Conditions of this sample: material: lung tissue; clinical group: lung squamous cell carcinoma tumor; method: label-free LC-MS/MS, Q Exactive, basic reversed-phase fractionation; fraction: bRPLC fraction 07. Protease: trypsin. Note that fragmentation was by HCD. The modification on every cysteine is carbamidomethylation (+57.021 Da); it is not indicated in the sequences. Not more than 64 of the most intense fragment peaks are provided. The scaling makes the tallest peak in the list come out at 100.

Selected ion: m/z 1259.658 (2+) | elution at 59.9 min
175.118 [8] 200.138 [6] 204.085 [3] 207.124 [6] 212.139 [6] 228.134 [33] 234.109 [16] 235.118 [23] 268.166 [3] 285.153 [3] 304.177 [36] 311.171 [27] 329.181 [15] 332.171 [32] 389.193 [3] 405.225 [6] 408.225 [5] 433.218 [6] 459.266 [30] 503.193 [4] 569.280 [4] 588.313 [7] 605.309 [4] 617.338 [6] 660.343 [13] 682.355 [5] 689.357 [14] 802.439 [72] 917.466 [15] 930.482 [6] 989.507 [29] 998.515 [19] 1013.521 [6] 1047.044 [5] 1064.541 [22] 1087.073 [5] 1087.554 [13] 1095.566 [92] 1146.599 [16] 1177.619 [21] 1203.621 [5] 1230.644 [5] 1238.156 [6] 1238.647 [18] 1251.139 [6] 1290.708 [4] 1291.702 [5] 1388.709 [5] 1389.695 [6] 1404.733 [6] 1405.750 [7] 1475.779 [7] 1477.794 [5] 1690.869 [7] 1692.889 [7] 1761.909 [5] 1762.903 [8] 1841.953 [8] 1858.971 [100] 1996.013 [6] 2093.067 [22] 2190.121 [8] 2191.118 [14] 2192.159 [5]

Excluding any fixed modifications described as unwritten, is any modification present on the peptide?
Yes. Present: carbamylation on the N-terminus.

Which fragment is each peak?
1858.971 [y17] | 1095.566 [y20++] | 802.439 [y7] | 228.134 [b2] | 332.171 [internal-PPH] | 459.266 [y4] | 989.507 [y18-H2O++] | 311.171 [b3-H2O] | 235.118 [internal-PH] | 1064.541 [y9] | 2093.067 [y19] | 1177.619 [y10] | 998.515 [y18++] | 329.181 [b3] | 917.466 [y8] | 2191.118 [y20 M+1] | 689.357 [y6] | 660.343 [b6] | 175.118 [y1] | 1841.953 [y17-NH3] | 1762.903 [y16 M+1] | 2190.121 [y20] | 1690.869 [y15] | 1475.779 [y13] | 588.313 [y5] | 200.138 [a2] | 207.124 [internal-PH-CO] | 1404.733 [y12] | 1251.139 [prec-NH3++] | 433.218 [internal-TPPH] | 1996.013 [y18] | 1761.909 [y16] | 408.225 [b4-H2O] | 1047.044 [y19++] | 1291.702 [y11 M+1] | 1290.708 [y11] | 285.153 [internal-GNL]

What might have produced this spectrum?
[Carbamyl]-AITPPHPASQANIIFDITEGNLR
Estimated confidence: confident
Runners-up: -

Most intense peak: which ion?
The peak at m/z 1858.971 is assigned to y17, which represents the last 17 residues (PASQANIIFDITEGNLR), charge 1+.

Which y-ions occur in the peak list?
y1, y4, y5, y6, y7, y8, y9, y10, y11, y12, y13, y15, y16, y17, y18, y19 and y20.

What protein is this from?
Fibulin-1 (FBLN1, P23142), residues 620 to 642.

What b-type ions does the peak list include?
b2, b3 and b6.